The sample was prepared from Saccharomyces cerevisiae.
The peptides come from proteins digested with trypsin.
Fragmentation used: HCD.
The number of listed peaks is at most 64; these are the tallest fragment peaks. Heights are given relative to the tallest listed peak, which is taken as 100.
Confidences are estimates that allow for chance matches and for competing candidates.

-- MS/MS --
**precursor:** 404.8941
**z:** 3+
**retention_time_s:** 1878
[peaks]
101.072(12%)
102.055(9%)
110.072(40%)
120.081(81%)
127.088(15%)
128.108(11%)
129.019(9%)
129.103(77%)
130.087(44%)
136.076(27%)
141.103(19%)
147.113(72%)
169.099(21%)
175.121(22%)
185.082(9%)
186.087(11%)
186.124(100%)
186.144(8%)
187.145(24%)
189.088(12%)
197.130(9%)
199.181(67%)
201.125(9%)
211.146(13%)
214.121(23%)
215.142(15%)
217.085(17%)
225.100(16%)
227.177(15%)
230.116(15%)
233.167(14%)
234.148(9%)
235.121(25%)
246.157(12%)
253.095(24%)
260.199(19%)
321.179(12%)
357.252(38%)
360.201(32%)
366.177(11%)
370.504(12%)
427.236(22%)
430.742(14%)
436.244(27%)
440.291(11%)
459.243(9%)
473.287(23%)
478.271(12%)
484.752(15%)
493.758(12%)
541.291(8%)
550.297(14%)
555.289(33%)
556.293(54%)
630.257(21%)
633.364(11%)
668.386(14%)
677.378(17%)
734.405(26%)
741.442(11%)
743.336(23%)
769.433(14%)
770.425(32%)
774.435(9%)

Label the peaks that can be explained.
y1 +K 147.113
y2 +L 260.199
y3 +P 357.252
y5 +FE 633.364
y7^2 +HT 436.244
y8^2 +D 493.758
y9^2 +I 550.297
b2 +II 227.177
y1-H2O 129.103
y1-NH3 130.087
y7-H2O^2 427.236
y8-H2O^2 484.752
y9-H2O^2 541.291
a2 199.181
internal-IDH 366.177
immonium E 102.055
immonium H 110.072
immonium F 120.081

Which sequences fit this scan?
IIDHTFEPLK (99%)
Likely also present: TKLPPGFINAR, charge 3, m/z 405.24; its peaks: y1 175.121, y2 246.157, y3 360.201, b4 440.291, y4 473.287, y6 677.378, y7 774.435